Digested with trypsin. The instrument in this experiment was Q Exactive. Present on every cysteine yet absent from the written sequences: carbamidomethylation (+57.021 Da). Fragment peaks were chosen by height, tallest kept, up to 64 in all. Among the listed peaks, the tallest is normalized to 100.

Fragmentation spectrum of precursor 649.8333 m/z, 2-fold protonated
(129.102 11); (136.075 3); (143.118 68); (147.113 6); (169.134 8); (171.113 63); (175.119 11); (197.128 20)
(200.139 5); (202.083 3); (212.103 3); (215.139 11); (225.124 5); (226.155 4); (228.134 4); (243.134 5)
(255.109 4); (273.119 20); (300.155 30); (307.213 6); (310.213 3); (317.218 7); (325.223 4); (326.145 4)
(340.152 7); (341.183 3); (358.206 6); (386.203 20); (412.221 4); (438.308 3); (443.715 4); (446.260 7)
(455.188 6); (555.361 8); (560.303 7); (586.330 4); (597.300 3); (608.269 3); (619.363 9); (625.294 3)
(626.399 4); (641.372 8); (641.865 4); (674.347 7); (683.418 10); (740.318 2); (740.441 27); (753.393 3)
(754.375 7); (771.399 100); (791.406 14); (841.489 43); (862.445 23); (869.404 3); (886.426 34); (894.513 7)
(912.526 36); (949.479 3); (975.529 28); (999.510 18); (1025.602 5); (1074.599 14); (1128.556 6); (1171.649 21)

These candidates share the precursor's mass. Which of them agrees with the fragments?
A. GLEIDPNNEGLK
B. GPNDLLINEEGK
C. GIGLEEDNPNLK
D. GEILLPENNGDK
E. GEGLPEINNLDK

Pick A, GLEIDPNNEGLK. Matches among the b and y ions: 13 for A, 1 for B, 4 for C, 5 for D and 1 for E.

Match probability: 99%
Explained peaks: 771.399 y7+, 143.118 a2+, 171.113 b2+, 886.426 y8+, 300.155 b3+, 386.203 y7++, 999.510 y9+, 215.139 int LE-CO, 129.102 y1-H2O+, 560.303 y5+, 754.375 y7-NH3+, 674.347 y6+, 317.218 y3+, 446.260 y4+, 1128.556 y10+, 455.188 int PNNE, 147.113 y1+, 225.124 int LE-H2O, 243.134 int LE, 326.145 int PNN, 443.715 y8++, 869.404 y8-NH3+, 212.103 int PN, 753.393 y7-H2O+, 625.294 int PNNEGL